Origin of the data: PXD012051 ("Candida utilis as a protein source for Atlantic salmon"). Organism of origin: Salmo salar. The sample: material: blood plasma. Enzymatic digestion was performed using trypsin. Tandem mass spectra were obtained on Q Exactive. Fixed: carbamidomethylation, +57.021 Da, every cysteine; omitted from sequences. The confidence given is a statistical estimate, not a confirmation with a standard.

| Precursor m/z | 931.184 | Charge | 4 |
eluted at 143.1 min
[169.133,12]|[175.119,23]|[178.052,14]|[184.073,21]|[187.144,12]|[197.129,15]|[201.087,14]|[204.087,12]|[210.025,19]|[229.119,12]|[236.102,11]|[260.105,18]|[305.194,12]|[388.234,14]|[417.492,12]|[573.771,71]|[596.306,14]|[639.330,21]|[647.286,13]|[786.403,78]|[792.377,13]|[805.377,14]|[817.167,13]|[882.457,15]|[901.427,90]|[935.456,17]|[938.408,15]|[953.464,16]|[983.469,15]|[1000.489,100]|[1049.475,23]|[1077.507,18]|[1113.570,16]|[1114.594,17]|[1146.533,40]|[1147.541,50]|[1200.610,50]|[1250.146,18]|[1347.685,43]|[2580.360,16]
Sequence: MKQTVEAM[Oxidation]QTILDDLTM[Oxidation]DDYFSIVDFNHNVR, probability 50%; alternatively M[Oxidation]KQTVEAMQTILDDLTM[Oxidation]DDYFSIVDFNHNVR, probability 25%; alternatively M[Oxidation]KQTVEAM[Oxidation]QTILDDLTMDDYFSIVDFNHNVR, probability 10%
The site of the modification is ambiguous.
Precursor neutral mass: 3720.707 Da
Ions assigned for the first candidate: 175.119 [y1] | 201.087 [int. EA] | 229.119 [int. VE] | 388.234 [y3] | 573.771 [b10-H2O²⁺] | 639.330 [y5] | 786.403 [y6] | 901.427 [y7] | 983.469 [y8-NH3] | 1000.489 [y8] | 1113.570 [y9] | 1146.533 [b10-H2O] | 1147.541 [b10-H2O isotope] | 1200.610 [y10] | 1347.685 [y11]